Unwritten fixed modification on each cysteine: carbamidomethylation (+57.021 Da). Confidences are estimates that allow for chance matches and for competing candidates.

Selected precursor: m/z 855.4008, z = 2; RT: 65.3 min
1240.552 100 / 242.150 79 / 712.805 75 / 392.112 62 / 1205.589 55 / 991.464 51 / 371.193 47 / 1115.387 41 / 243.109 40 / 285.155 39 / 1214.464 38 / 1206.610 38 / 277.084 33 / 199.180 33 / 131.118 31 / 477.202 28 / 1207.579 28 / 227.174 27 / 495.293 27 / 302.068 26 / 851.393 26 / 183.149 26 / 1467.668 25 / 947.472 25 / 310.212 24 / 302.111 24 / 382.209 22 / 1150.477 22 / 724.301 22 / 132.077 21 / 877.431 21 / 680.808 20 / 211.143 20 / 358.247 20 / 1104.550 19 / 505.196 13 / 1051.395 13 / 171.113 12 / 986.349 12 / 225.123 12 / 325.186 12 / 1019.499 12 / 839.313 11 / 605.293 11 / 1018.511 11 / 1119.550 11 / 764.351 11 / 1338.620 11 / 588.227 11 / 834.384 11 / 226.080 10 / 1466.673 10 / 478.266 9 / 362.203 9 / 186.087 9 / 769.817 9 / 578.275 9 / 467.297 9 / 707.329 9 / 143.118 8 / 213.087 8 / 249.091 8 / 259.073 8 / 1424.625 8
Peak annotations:
  362.203 y3 +SQK
  578.275 y5 +SE
  877.431 y8 +GIE
  991.464 y9 +N
  1104.550 y10 +I
  1205.589 y11 +T
  277.084 b2 +M(ox)E
  392.112 b3 +D
  505.196 b4 +I
  213.087 b2-CH4SO
  259.073 b2-H2O
  588.227 b5-H2O
  249.091 a2
  477.202 a4
  285.155 ING internal
Likeliest peptide: M(ox)EDITINGIESESQK [0.99]
Molecular formula: C69H116N18O30S
Monoisotopic mass: 1708.7825 Da
Share of listed intensity explained: 24%
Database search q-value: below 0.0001
Order not fixed by the main ion series: M1-E2, G8-E10, S11-E12, S13-K15

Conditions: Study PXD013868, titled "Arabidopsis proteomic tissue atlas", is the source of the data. Sample source (organism): Arabidopsis thaliana. Experimental condition: strain: Columbia-0; genotype: wild type. Enzymatic digestion was performed using trypsin. Run on Q Exactive HF, fragmented with HCD.